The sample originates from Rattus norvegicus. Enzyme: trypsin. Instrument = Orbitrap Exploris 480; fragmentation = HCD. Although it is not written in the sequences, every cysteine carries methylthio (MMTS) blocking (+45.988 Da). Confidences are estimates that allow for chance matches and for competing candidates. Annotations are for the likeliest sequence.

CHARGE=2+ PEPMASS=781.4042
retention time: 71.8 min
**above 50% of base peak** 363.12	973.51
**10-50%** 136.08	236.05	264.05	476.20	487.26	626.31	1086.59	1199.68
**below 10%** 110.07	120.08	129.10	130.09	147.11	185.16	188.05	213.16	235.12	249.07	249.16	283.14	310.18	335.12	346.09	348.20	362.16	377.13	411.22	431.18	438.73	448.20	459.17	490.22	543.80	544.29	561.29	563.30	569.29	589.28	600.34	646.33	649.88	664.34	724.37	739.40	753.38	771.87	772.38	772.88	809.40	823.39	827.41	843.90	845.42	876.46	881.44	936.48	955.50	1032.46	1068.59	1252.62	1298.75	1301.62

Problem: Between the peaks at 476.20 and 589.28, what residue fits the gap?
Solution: With a residue mass of 113.08, leucine or isoleucine (L/I) matches the gap of 113.08.

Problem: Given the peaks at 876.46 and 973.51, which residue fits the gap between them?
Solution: Peak-to-peak difference 97.05; matches proline (P), residue mass 97.05.

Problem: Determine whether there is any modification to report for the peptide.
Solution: The answer is no.

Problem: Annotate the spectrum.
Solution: immonium H (110.07); y1-H2O (129.10); y1-NH3 (130.09); immonium Y (136.08); y1 (147.11); int. VI-CO (185.16); int. VI (213.16); int. PH (235.12); a2 (236.05); int. CV (249.07); b2 (264.05); y2 (310.18); a3 (335.12); b3-NH3 (346.09); int. LPH (348.20); int. CVI (362.16); b3 (363.12); y3 (411.22); y8^2 (438.73); a4 (448.20); b4-NH3 (459.17); b4 (476.20); y9^2 (487.26); y10^2 (543.80); a5 (561.29); int. PHIGSA (563.30); y5 (569.29); b5 (589.28); y11^2 (600.34); y6 (626.31); y12^2 (649.88); y13^2 (724.37); y7 (739.40); prec-NH3^2 (772.88); b7 (823.39); y8 (876.46); b8 (936.48); y9-H2O (955.50); y9 (973.51); y10-H2O (1068.59); y10 (1086.59); y11 (1199.68); b12 (1252.62); y12 (1298.75)

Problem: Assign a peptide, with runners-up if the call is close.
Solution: NCVILPHIGSATYK, confident

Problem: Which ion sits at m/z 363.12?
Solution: That's b3 at m/z 363.12, in other words the first 3 residues (NCV), charge 1+.